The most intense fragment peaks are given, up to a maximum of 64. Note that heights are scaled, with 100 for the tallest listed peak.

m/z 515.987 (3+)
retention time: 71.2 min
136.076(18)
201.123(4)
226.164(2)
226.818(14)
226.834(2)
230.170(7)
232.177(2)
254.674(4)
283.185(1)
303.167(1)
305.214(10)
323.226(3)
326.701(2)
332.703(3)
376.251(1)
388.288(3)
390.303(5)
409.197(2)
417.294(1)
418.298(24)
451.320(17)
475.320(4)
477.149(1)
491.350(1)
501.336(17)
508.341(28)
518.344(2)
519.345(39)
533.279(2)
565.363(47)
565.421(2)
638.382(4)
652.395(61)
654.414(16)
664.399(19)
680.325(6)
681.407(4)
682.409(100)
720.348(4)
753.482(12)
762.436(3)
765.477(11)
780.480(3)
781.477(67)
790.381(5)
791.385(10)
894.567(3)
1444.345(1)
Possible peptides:
  [TMTpro]-ITYVISGGK[TMTpro] | almost certain
Modified residues: a TMTpro tag on the N-terminus and a TMTpro tag on K9 | Formula: C59[13C]14H122N12[15N]4O19 | Calculated mass: 1544.9423 Da | Matched intensity: 85% | Bond coverage: 8 of 8 | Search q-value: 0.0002 | Source protein: Putative disulphide-isomerase (Bd1341, Q6MNB8) | Organism: Bdellovibrio bacteriovorus | Observed mass: 1544.939 Da
Labelled peaks:
136.076(18) <immonium Y>
201.123(4) <internal IS>
226.164(2) <y1++>
226.818(14) <?>
226.834(2) <?>
230.170(7) <?>
232.177(2) <?>
254.674(4) <y2++>
283.185(1) <y3++>
303.167(1) <?>
305.214(10) <intact tag>
323.226(3) <?>
326.701(2) <y4++>
332.703(3) <?>
376.251(1) <?>
388.288(3) <?>
390.303(5) <a1>
409.197(2) <?>
417.294(1) <?>
418.298(24) <b1>
451.320(17) <y1>
475.320(4) <?>
477.149(1) <?>
491.350(1) <a2>
501.336(17) <b2-H2O>
508.341(28) <y2>
518.344(2) <?>
519.345(39) <b2>
533.279(2) <?>
565.363(47) <y3>
565.421(2) <?>
638.382(4) <?>
652.395(61) <y4>
654.414(16) <a3>
664.399(19) <b3-H2O>
680.325(6) <?>
681.407(4) <?>
682.409(100) <b3>
720.348(4) <?>
753.482(12) <a4>
762.436(3) <?>
765.477(11) <y5>
780.480(3) <?>
781.477(67) <b4>
790.381(5) <?>
791.385(10) <?>
894.567(3) <b5>
1444.345(1) <?>

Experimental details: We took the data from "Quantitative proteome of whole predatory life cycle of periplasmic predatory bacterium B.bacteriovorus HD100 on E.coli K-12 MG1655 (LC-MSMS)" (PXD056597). The sample was obtained from Bdellovibrio bacteriovorus HD100. Cell pellets boiled in SDS/DTT, SP3 cleanup, trypsin digestion, TMTpro 18-plex labelling with pooled reference, high-pH reversed-phase prefractionation into 9 pools, nano-LC C18 DDA on Orbitrap with HCD. Recorded for this sample: strain: HD100 and K-12 MG1655; material: cell pellet; genotype: wild type; medium: Ca/HEPES buffer. Digestion of the proteins employed trypsin. Mass spectrometer: Orbitrap Fusion Lumos.